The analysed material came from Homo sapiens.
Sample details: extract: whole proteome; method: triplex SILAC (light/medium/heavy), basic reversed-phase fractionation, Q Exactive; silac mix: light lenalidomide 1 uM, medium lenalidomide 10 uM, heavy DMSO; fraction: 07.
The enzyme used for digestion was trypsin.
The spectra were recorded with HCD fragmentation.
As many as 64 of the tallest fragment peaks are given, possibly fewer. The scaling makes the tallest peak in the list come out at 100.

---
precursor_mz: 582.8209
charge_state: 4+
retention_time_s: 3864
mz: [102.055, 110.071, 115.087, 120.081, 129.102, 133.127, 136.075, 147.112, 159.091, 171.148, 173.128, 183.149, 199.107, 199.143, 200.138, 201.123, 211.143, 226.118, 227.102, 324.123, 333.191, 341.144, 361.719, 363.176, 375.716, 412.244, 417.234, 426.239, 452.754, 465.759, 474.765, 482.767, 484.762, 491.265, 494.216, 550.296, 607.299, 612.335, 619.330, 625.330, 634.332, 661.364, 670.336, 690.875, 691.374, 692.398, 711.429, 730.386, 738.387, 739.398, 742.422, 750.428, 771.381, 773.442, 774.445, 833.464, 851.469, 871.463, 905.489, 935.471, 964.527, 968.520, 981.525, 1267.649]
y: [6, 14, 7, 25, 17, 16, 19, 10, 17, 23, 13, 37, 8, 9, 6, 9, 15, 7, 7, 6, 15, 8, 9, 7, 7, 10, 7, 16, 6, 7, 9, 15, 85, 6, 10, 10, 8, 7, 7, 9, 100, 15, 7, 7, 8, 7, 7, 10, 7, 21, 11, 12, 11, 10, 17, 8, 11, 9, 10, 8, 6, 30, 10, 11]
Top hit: GKGHGLSITPLPAGHMIGGTIWK (90%)
PTMs: none
Molecular formula: C106H170N30O27S
Precursor mass error: -1.2 ppm
Backbone bonds with an ion: 9 of 22
Protein: Cleavage and polyadenylation specificity factor subunit 2 (CPSF2, Q9P2I0)
Observed mass: 2327.254 Da
Identified fragments: y12^2 at 634.33; int. PL-CO at 183.15; y14^2 at 739.40; Imm-W at 159.09; y1-H2O at 129.10; y7 at 774.45; b9^2 at 426.24; y6 at 661.36; y2 at 333.19; int. PL at 211.14; Imm-H at 110.07; int. LS-CO at 173.13; b8 at 750.43; b9 at 851.47; y12 at 1267.65; y1 at 147.11; y8 at 905.49; int. PAGHM at 494.22; b10^2 at 474.77; int. LS at 201.12; y12-H2O^2 at 625.33; int. TP at 199.11; int. PAGHMI at 607.30; b9-H2O at 833.46; y13^2 isotope at 691.37; b4-NH3 at 363.18; y13^2 at 690.88; b7-H2O at 619.33; b8^2 at 375.72; b9-H2O^2 at 417.23; b3-NH3 at 226.12; b10-H2O^2 at 465.76